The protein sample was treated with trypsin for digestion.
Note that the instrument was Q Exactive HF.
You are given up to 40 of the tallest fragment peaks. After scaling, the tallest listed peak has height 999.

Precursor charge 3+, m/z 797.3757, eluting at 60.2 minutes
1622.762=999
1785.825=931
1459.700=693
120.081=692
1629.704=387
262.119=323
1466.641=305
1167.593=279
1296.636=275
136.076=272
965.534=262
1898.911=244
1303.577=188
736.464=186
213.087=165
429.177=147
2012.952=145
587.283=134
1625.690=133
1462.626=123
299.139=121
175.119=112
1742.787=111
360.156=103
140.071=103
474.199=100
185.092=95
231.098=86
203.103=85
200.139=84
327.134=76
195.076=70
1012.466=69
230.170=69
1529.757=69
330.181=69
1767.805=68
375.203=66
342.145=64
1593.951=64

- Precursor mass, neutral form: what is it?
  Take the m/z, subtract 1.00728, multiply what remains by 3, and you get 2389.105 Da.

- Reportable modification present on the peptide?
  Yes, this peptide has a TMTpro tag on K14.

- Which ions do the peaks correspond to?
  175.119 y1 +R, 736.464 y3 +K(+304.21)E, 965.534 y5 +ND, 1167.593 y7 +SD, 1296.636 y8 +E, 1459.700 y9 +Y, 1622.762 y10 +Y, 1785.825 y11 +Y, 1898.911 y12 +L, 2012.952 y13 +N, 231.098 b2 +ET, 1767.805 y11-H2O, 213.087 b2-H2O, 360.156 b3-H2O, 474.199 b4-H2O, 587.283 b5-H2O, 203.103 a2, 262.119 internal-FN, 299.139 internal-YY-CO, 327.134 internal-YY, 375.203 internal-FNL, 120.081 immonium F, 136.076 immonium Y

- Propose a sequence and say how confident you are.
  * ETFNLYYYESDNDK(+304.21)ER: 0.99

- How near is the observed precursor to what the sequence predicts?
  The calculated m/z is 797.3751, so the error is +0.8 ppm.

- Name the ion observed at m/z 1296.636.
  The annotation at m/z 1296.636 is y8, which stands for the last 8 residues (ESDNDKER), charge 1+.

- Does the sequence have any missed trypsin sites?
  Total missed: 1 (after K14).

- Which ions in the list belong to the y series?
  y1, y3, y5, y7, y8, y9, y10, y11, y12 and y13.